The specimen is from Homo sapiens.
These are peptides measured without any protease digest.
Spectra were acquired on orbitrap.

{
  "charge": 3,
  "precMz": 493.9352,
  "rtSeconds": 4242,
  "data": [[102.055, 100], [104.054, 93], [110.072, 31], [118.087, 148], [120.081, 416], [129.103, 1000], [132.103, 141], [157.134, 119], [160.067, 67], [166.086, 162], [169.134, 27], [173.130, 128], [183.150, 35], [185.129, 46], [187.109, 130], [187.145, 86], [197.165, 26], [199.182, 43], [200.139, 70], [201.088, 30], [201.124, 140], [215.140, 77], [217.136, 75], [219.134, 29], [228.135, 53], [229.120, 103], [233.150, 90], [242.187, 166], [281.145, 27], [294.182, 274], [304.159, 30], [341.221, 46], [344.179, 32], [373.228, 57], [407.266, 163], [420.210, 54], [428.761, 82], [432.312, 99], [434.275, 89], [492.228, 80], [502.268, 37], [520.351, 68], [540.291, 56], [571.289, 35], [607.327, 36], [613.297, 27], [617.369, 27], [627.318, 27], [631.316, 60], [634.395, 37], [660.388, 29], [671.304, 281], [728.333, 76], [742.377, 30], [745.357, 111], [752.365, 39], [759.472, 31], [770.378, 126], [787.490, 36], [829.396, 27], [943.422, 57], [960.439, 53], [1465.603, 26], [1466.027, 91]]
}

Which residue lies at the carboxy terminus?
F (phenylalanine).

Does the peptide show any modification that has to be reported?
Modifications to report: none.

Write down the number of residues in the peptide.
The peptide has 12 residues.

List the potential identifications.
KMLEENTNILKF
ID confidence: 0.98

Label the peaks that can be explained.
102.055 imm E; 104.054 imm M; 120.081 imm F; 166.086 y1; 294.182 y2; 341.221 int. NIL; 373.228 b3; 407.266 y3; 502.268 b4; 520.351 y4; 613.297 b5-H2O; 617.369 y5-NH3; 631.316 b5; 634.395 y5; 728.333 b6-NH3; 745.357 b6; 943.422 b8-NH3; 960.439 b8

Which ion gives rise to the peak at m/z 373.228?
That peak, m/z 373.228, is b3: the first 3 residues (KML), charge 1+.

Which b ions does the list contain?
b3, b4, b5, b6 and b8.